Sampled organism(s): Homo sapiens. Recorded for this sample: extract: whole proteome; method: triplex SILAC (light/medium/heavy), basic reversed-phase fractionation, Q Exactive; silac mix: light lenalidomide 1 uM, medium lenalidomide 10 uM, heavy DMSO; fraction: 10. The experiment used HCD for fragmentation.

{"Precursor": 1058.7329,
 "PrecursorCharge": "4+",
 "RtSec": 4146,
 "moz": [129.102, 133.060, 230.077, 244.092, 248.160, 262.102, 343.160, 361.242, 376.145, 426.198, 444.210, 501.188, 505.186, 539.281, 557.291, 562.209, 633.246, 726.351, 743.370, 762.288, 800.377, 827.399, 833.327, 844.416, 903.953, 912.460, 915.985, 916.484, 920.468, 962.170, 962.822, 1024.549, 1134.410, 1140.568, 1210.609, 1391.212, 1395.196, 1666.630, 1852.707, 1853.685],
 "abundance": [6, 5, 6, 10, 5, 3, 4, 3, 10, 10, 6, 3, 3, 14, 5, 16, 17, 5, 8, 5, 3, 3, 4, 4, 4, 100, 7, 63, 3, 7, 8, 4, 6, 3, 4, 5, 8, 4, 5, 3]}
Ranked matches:
* EESYKDSTLIM[+15.9949]QLLRDNLTLWTSDTQGDEAEAGEGGEN 90%
Modified residues: oxidation on M11
Error: +0.0 ppm
Bonds covered: 12 of 37
Neutral mass: 4230.902 Da
Order not fixed by the main ion series: E1-R15, D16-L20, T22-Q26, G27-E29
Assigned peaks: 133.060: y1; 230.077: int DN; 244.092: y2-H2O; 262.102: y2; 343.160: int DNL; 376.145: y4; 444.210: int DNLT; 505.186: y5; 562.209: y6; 633.246: y7; 762.288: y8; 833.327: y9; 903.953: b15-NH3++; 912.460: b15++; 1134.410: y12; 1666.630: y17; 1852.707: y18